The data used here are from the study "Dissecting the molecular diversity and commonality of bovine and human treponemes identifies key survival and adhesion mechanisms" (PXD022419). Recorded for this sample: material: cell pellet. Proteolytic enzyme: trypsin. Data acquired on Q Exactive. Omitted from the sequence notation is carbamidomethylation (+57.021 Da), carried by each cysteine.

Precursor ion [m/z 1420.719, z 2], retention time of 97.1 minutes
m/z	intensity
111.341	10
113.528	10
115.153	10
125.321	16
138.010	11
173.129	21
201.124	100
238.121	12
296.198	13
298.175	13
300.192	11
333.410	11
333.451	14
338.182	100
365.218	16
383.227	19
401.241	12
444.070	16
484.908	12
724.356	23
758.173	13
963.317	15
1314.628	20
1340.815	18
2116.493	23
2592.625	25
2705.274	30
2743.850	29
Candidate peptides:
  TVVTLPASISEIAEDAFGTVDSIADYR (weak)
Peak annotations:
mz,ion
173.129,a2
201.124,b2
300.192,b3
338.182,y2
383.227,b4-H2O
401.241,b4
724.356,y6
1314.628,y12